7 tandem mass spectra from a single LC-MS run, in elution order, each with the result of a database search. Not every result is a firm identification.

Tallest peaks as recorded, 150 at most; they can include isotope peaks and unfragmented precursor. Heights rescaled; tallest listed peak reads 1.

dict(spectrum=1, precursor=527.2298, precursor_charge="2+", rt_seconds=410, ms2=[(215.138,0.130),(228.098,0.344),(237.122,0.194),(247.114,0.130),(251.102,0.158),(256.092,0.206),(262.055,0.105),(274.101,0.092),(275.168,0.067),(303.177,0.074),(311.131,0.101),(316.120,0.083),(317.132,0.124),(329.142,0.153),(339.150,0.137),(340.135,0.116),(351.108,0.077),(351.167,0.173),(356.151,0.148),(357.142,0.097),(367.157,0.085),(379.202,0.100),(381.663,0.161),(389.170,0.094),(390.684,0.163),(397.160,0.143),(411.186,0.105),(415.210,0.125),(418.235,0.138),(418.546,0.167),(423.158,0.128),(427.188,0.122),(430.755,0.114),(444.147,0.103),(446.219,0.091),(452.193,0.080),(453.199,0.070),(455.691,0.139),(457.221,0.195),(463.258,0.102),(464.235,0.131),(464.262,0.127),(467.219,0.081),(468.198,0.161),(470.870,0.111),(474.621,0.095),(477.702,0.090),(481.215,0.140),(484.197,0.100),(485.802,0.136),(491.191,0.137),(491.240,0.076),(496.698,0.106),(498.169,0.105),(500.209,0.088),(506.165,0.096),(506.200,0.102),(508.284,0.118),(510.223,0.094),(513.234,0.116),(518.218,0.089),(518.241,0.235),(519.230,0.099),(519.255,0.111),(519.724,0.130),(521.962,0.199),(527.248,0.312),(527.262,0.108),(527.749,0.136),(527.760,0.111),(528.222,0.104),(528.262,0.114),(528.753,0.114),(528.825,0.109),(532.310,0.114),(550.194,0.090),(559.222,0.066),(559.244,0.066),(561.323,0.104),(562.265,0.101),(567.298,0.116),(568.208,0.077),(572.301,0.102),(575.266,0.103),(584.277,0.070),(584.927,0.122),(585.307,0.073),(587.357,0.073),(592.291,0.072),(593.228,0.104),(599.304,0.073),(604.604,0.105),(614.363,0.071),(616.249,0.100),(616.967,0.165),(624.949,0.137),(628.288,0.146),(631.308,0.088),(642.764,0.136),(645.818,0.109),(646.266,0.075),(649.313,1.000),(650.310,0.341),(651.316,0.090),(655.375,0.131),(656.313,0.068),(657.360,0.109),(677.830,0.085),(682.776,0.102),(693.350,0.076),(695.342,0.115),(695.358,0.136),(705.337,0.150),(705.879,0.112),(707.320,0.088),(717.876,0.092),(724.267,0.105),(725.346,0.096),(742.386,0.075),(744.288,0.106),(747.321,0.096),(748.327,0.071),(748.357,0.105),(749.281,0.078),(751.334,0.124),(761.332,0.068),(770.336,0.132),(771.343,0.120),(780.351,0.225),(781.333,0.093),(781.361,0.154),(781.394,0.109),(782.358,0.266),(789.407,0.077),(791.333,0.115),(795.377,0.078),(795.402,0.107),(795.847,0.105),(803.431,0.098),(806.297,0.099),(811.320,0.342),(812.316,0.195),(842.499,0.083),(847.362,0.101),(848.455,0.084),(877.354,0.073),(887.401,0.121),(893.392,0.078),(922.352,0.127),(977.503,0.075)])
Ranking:
* GSEMGQSTKE - 65%
Explained peaks:
b3-H2O: 256.09
b3: 274.10
y7++: 390.68
b5-H2O: 444.15
y4-H2O: 446.22
y4: 464.24
precursor-H2O++: 518.22
y5-NH3: 575.27
y5: 592.29
y6-H2O: 631.31
y6: 649.31
y6 iso1: 650.31
y6 iso2: 651.32
y7: 780.35
y7 iso1: 781.36

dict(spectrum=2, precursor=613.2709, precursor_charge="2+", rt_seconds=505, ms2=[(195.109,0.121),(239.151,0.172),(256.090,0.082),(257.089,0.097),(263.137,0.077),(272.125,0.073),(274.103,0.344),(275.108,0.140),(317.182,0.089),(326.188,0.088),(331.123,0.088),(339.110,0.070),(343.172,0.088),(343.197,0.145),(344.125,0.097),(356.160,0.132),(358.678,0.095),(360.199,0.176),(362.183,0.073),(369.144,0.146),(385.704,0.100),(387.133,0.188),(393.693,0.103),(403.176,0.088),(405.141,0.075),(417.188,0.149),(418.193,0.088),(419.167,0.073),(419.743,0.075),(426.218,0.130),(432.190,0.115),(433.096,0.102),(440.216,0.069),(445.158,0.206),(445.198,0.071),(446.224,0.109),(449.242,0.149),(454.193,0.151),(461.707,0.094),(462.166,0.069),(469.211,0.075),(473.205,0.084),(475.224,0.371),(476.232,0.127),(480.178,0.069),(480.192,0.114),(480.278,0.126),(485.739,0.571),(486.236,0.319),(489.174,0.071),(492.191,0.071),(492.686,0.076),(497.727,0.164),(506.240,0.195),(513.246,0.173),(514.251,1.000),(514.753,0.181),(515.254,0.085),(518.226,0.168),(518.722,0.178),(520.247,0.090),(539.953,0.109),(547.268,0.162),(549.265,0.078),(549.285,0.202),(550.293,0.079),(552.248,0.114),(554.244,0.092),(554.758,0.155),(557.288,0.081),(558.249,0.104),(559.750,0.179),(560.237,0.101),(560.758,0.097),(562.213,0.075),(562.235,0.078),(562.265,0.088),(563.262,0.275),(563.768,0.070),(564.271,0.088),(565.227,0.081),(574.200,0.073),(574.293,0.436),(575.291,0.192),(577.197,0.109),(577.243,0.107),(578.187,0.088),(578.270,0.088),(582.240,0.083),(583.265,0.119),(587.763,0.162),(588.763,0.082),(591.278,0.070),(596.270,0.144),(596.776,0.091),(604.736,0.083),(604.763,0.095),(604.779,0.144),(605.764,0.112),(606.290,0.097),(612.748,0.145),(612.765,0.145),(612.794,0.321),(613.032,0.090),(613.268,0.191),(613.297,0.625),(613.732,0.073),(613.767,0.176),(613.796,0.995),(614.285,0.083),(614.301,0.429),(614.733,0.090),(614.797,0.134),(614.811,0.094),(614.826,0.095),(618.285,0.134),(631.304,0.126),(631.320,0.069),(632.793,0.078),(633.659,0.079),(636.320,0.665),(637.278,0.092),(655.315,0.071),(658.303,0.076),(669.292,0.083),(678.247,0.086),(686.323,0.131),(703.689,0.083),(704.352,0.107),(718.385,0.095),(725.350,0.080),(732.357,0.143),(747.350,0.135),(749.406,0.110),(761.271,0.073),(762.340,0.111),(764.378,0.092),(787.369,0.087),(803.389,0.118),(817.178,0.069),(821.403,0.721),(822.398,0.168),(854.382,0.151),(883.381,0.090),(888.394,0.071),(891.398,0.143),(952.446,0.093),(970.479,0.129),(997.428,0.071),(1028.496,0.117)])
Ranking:
* GSEMGQSTKETA - 99%
Explained peaks:
b3-H2O: 256.09
b3: 274.10
b3 iso1: 275.11
int. STK: 317.18
b4-H2O: 387.13
b4: 405.14
b9-NH3++: 445.20
int. STKE: 446.22
b5: 462.17
b10++: 518.23
y5: 549.29
y5 iso1: 550.29
b11-H2O++: 559.75
b11-NH3++: 560.24
precursor-NH3++: 604.76
precursor++: 613.27
precursor++ iso1: 613.77
y6: 636.32
y7-NH3: 747.35
b8-NH3: 761.27
y7: 764.38
y8-H2O: 803.39
y8: 821.40
b9-H2O: 888.39
y9: 952.45

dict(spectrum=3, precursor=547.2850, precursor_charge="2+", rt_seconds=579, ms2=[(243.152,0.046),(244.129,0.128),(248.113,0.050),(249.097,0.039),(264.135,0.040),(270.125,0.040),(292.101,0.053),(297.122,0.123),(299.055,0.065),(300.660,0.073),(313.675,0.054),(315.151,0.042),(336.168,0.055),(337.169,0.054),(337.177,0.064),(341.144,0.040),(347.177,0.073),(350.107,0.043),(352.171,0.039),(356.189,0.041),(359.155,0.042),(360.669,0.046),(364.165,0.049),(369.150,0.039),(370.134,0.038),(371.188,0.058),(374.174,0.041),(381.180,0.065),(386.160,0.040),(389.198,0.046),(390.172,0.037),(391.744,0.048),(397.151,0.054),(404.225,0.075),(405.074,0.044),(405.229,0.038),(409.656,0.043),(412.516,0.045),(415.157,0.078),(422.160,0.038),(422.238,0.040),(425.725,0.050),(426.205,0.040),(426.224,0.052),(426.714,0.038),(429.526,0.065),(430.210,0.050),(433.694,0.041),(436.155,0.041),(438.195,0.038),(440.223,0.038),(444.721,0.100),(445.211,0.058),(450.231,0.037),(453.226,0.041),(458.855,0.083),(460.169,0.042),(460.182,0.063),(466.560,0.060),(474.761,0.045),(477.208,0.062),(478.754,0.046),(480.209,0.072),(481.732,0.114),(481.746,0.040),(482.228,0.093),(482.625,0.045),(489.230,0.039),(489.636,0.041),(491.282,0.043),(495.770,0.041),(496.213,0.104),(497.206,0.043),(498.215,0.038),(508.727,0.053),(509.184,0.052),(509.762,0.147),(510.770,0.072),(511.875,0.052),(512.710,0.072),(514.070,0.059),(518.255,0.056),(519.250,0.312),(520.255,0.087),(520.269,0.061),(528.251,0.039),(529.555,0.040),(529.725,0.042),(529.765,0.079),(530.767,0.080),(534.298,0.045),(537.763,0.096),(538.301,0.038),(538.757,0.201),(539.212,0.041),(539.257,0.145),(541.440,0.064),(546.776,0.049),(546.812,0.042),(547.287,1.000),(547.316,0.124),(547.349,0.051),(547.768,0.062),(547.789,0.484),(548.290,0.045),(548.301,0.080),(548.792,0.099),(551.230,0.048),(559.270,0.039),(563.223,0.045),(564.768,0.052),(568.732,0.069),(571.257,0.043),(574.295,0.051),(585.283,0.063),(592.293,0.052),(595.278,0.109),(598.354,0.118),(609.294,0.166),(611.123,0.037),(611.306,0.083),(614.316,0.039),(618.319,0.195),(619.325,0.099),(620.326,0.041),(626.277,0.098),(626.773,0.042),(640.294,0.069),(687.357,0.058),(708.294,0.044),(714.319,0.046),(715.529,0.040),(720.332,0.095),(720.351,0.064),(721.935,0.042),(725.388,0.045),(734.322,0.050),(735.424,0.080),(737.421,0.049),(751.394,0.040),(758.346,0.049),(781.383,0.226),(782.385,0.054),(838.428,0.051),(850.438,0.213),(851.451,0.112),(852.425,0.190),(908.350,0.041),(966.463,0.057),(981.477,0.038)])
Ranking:
* LQEKVHDPAG - 99%
Explained peaks:
y3: 244.13
y4-H2O: 341.14
y4: 359.16
b3: 371.19
b7++: 425.73
b7++ iso1: 426.22
y8++: 426.71
y9-H2O++: 481.73
y9-NH3++: 482.23
y5: 496.21
b9++: 509.76
precursor++: 547.29
y6: 595.28
b5: 598.35
b6: 735.42
b7: 850.44
y8: 852.43

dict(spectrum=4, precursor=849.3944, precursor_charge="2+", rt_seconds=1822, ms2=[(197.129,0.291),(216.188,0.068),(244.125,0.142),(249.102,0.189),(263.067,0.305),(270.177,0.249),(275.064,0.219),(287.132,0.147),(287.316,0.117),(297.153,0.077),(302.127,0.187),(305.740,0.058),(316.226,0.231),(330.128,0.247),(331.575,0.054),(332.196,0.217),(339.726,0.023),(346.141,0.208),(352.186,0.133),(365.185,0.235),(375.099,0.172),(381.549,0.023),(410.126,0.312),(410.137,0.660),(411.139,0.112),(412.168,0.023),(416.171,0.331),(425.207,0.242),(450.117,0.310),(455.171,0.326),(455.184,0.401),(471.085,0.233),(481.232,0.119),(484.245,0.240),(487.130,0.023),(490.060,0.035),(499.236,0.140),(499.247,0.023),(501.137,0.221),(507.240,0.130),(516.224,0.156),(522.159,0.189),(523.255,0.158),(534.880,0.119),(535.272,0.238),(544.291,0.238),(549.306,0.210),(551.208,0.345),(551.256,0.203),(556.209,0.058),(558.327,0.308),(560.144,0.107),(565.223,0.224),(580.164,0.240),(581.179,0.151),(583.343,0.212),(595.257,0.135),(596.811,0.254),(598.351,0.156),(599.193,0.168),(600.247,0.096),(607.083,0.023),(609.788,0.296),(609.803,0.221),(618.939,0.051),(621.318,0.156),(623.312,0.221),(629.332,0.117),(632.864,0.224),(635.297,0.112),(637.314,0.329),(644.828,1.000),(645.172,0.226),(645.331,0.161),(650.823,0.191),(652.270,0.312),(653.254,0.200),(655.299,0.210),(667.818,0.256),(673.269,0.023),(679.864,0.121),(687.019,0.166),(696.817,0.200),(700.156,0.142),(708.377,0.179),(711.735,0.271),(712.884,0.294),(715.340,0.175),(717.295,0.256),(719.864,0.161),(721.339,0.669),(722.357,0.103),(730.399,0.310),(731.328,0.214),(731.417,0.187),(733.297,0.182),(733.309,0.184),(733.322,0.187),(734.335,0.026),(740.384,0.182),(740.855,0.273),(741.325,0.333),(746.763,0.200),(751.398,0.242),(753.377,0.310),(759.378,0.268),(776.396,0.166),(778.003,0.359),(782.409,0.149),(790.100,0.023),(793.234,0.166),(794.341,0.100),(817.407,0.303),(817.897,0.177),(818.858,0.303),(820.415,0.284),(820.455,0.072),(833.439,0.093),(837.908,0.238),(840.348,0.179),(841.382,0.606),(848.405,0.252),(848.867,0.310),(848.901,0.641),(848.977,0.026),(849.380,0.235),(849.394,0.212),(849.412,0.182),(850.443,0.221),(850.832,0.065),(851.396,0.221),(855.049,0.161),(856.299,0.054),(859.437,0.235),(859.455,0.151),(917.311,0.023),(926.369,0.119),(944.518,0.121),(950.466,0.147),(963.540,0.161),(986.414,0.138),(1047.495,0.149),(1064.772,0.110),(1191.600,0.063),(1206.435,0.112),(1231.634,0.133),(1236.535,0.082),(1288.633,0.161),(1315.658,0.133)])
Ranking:
* DM[+15.9949]FPQGFETANLPSK - 30%
Explained peaks:
b2: 263.07
b3: 410.14
b3 iso1: 411.14
y5: 558.33
y12++: 644.83
y12++ iso1: 645.33
y7: 730.40
precursor++: 849.39
y8: 859.46
y11: 1191.60
y12: 1288.63

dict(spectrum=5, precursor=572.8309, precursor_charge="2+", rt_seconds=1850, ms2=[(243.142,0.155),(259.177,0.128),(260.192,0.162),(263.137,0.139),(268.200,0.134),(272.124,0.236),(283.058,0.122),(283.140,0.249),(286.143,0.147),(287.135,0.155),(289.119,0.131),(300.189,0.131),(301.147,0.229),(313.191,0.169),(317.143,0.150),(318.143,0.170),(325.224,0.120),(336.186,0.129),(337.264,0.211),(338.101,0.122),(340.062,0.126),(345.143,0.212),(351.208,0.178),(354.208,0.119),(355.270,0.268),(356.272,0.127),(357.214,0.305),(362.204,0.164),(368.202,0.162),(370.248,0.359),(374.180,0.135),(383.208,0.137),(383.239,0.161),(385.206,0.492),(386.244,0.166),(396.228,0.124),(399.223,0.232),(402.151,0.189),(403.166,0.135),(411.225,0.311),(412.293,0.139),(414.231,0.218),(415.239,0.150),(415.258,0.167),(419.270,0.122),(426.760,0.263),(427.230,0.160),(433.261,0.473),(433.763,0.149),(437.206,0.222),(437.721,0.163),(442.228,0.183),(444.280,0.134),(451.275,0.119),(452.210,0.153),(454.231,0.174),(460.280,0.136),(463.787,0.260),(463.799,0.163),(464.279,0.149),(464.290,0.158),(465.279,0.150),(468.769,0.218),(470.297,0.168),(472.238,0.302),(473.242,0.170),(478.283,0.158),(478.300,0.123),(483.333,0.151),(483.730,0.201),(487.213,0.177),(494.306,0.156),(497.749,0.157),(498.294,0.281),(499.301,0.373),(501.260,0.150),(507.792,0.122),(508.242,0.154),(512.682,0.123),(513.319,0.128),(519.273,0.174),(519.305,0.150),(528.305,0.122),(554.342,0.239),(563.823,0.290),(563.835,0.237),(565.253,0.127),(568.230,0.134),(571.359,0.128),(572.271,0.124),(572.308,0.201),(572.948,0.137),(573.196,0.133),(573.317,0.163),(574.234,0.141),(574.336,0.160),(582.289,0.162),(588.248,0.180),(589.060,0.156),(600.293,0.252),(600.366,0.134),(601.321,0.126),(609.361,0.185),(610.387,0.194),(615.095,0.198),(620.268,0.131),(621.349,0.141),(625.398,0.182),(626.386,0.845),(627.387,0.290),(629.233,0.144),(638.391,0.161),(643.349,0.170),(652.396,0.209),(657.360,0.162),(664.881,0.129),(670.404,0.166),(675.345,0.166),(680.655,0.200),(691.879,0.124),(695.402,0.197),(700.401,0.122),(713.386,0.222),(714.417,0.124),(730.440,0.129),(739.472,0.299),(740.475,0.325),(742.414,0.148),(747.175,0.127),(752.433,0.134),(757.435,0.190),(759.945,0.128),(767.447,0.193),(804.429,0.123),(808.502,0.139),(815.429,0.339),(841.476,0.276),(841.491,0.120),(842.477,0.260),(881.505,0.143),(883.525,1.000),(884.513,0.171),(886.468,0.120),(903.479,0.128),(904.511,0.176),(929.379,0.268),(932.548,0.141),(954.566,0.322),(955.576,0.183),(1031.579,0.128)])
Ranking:
* IKIGDVLSGATA - 99%
Explained peaks:
int. GDV: 272.12
y4-H2O: 301.15
int. SGAT: 317.14
b3-H2O: 337.26
b3: 355.27
b3 iso1: 356.27
int. VLSG: 357.21
int. IGDV: 385.21
b4: 412.29
b9-H2O++: 433.26
b9-H2O++ iso1: 433.76
y6-H2O: 501.26
y6: 519.27
b11-H2O++: 519.31
b11++: 528.31
precursor-H2O++: 563.82
b6-NH3: 609.36
b6: 626.39
b6 iso1: 627.39
b7: 739.47
b8-H2O: 808.50
b9: 883.53
y10: 903.48
b10: 954.57
b10 iso1: 955.58
y11: 1031.58

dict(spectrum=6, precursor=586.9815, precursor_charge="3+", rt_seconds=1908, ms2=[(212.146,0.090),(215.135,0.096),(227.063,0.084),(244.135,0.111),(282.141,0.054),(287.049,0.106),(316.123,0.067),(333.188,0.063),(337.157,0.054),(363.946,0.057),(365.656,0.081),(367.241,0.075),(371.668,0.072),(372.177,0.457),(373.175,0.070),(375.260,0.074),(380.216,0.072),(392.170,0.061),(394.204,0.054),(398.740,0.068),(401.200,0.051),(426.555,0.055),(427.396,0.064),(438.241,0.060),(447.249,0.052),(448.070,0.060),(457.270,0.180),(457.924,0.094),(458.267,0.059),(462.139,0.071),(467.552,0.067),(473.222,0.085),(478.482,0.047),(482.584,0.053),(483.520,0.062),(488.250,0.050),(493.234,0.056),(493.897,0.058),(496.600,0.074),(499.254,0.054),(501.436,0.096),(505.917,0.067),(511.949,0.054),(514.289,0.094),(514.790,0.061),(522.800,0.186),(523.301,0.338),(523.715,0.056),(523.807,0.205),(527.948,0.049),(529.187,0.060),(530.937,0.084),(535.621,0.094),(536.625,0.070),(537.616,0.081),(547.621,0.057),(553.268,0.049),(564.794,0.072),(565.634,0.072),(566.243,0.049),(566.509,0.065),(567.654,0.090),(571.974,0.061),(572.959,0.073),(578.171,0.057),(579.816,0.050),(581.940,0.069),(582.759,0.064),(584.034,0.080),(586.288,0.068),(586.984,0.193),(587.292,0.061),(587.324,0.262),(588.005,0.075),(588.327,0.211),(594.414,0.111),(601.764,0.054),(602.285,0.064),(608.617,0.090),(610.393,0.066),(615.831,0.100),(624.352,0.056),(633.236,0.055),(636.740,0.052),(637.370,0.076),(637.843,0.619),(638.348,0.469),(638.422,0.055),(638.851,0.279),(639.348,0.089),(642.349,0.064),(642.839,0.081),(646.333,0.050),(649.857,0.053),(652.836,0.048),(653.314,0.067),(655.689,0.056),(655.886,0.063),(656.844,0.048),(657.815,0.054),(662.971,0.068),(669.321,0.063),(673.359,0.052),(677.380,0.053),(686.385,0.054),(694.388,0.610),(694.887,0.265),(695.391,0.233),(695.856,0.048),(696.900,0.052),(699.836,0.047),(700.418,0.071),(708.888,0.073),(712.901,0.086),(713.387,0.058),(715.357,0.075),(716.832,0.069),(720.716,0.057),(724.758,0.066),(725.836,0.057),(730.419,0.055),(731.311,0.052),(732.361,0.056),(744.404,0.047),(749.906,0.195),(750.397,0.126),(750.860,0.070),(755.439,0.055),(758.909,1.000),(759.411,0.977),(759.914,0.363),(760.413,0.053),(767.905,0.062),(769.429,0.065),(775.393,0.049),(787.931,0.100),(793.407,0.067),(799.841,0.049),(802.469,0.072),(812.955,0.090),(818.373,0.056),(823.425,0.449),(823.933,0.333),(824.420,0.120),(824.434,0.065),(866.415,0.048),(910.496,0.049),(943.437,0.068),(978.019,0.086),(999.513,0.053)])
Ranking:
* IEEITEPQLERVFR - 90%
Explained peaks:
a2: 215.14
b3: 372.18
int. EEIT: 473.22
y8-NH3++: 514.29
y8-NH3++ iso1: 514.79
y8++: 522.80
precursor+++: 586.98
y10++: 637.84
y10++ iso1: 638.35
y10++ iso2: 638.85
y10++ iso3: 639.35
y11++: 694.39
y11++ iso1: 694.89
y11++ iso2: 695.39
b6: 715.36
y12-H2O++: 749.91
y12-NH3++: 750.40
y12++: 758.91
y12++ iso1: 759.41
y12++ iso2: 759.91
y12++ iso3: 760.41
y6-NH3: 802.47
y13++: 823.43
y13++ iso1: 823.93
y13++ iso2: 824.43

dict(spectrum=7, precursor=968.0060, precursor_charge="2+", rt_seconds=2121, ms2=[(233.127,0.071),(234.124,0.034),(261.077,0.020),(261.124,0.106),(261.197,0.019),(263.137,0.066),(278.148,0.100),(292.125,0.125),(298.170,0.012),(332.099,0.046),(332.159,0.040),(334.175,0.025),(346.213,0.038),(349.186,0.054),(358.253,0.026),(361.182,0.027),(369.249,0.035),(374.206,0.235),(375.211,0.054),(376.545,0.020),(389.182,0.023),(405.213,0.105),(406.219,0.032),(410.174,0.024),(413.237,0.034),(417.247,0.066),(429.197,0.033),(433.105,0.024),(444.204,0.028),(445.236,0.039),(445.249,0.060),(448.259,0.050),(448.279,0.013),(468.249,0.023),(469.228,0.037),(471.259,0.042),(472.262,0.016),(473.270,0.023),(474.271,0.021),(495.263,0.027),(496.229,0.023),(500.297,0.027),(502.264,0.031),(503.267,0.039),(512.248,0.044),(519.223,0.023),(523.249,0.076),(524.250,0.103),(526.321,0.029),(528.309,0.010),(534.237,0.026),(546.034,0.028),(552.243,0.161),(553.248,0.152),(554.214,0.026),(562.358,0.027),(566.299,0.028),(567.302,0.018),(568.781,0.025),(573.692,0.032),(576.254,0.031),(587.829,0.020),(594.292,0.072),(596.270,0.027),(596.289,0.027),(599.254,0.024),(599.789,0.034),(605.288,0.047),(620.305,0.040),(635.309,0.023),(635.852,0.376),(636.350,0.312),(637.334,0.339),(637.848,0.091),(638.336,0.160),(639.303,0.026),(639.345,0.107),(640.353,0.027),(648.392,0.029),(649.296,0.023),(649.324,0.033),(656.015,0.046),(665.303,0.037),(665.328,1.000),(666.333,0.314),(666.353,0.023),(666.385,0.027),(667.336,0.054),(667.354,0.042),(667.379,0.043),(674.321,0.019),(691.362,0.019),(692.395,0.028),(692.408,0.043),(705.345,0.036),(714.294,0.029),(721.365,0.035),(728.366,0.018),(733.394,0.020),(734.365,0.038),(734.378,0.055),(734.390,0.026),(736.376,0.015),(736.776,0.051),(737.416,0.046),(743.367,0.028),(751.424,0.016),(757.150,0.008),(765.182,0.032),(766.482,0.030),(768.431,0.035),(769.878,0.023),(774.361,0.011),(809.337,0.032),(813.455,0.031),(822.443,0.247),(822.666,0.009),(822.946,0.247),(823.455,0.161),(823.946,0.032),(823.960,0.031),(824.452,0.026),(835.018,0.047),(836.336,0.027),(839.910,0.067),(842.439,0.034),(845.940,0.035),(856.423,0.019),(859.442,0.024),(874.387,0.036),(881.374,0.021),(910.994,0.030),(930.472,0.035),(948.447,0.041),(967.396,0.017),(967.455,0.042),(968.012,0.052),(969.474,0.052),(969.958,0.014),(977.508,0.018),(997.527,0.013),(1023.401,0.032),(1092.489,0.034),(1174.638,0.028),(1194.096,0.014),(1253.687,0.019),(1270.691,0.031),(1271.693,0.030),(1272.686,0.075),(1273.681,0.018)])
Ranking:
* GYAPYLPPVEEASLTSLK - 50%
Explained peaks:
b3: 292.13
int. YAP: 332.16
int. PYL: 374.21
int. PYL iso1: 375.21
b4: 389.18
int. VEEA: 429.20
y4: 448.28
int. PYLP: 471.26
int. PYLP iso1: 472.26
a5: 524.25
b5-H2O: 534.24
b5: 552.24
y12++: 635.85
y12++ iso1: 636.35
a6: 637.33
a6 iso1: 638.34
y6: 648.39
b6: 665.33
b6 iso1: 666.33
b6 iso2: 667.34
int. PYLPPV: 667.38
y13++: 692.40
y15-H2O++: 813.46
y15++: 822.44
y15++ iso1: 822.95
b8: 859.44
precursor++: 968.01
y9: 977.51
y12-NH3: 1253.69
y12: 1270.69
y12 iso1: 1271.69

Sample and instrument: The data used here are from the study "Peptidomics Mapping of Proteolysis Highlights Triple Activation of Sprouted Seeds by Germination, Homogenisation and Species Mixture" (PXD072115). The study examines how germination, homogenisation of sprouts and co-incubation of homogenates from different species enhance proteolysis of seed proteins. Peptides released from chickpea, lentil, mung bean and broccoli were profiled in soaked seeds, sprouted seeds, and homogenised sprouts incubated alone or mixed with other species. The spectra were recorded on timsTOF Pro.